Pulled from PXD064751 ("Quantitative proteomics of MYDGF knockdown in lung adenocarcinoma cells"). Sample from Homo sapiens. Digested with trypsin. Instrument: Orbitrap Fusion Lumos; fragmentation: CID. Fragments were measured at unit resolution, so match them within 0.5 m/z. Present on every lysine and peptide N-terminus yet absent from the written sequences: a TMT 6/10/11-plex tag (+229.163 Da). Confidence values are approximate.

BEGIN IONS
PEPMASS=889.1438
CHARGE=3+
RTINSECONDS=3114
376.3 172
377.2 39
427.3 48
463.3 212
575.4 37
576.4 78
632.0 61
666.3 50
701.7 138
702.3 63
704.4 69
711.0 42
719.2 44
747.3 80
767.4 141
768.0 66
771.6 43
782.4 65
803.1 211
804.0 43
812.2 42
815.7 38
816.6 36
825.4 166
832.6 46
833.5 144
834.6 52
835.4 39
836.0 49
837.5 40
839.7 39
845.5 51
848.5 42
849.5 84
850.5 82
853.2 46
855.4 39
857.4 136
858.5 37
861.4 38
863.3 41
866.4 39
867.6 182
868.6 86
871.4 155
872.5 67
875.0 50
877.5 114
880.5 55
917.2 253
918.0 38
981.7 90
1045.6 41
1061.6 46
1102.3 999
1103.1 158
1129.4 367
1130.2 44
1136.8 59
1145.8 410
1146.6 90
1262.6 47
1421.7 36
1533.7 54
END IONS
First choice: AM[Dioxidation]DLDQDVLSALAEVEQLSK (confidence 35%)
Identified fragments: 376.3 [y_1+]; 463.3 [y_2+]; 576.4 [y_3+]; 704.4 [y_4+]; 833.5 [y_5+]; 1061.6 [y_7+]; 1262.6 [b_9+]; 711.0 [b_11++]; 1533.7 [b_12+]; 767.4 [b_12++]; 803.1 [b_13++]; 867.6 [b_14++]; 917.2 [b_15++]; 981.7 [b_16++]; 1045.6 [b_17++]; 1102.3 [b_18++]; 1145.8 [b_19++]; 666.3 [b_10-H2O++]; 857.4 [y_14-NH3++ or y_14-H2O++]; 377.2 [y_1+ iso1]; 834.6 [y_5+ iso1]